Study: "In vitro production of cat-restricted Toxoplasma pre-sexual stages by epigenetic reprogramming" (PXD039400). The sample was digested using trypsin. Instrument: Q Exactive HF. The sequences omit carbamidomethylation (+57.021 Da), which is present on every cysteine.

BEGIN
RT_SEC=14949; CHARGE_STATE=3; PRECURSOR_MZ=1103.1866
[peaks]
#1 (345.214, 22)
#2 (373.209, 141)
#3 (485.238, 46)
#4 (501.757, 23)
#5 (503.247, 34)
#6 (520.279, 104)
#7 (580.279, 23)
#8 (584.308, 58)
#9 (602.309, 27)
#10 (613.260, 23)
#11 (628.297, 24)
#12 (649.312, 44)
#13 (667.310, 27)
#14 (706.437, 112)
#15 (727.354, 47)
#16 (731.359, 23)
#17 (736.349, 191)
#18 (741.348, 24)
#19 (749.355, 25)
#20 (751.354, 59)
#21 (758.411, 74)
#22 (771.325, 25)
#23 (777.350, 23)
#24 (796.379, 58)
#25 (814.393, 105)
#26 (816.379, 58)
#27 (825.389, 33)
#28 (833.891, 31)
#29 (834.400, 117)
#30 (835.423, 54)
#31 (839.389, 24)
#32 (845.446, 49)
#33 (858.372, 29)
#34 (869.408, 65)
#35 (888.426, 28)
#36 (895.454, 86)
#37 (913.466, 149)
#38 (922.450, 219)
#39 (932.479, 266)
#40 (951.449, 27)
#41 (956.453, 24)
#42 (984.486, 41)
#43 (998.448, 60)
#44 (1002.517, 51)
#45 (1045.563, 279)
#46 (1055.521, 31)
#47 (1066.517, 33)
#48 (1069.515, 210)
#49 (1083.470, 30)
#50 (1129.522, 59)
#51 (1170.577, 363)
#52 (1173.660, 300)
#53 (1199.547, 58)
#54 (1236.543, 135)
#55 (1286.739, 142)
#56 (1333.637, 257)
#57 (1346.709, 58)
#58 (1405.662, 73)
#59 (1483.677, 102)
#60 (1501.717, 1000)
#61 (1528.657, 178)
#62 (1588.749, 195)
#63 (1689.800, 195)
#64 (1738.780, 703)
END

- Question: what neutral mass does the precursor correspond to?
  3306.538 Da, obtained as 3 × (m/z − 1.00728).

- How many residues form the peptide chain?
  It contains 31 residues.

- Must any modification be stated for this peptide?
  No, nothing to report.

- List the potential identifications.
  1. SVTSQVETVAAEASEETSPAYTFSVSEFPEK, probability 99%

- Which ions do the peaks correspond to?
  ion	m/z
y3+	373.21
b5-H2O+	485.24
b5+	503.25
y4+	520.28
int PAYTF	580.28
b6-H2O+	584.31
b6+	602.31
y5+	649.31
y11++	667.31
b7+	731.36
y6+	736.35
y13++	751.35
b8-H2O+	814.39
y7+	835.42
b9-H2O+	913.47
y8+	922.45
b10-H2O+	984.49
b10+	1002.52
b11-H2O+	1055.52
y9+	1069.52
y10+	1170.58
y11+	1333.64
y13+	1501.72
y14+	1588.75
y15+	1689.80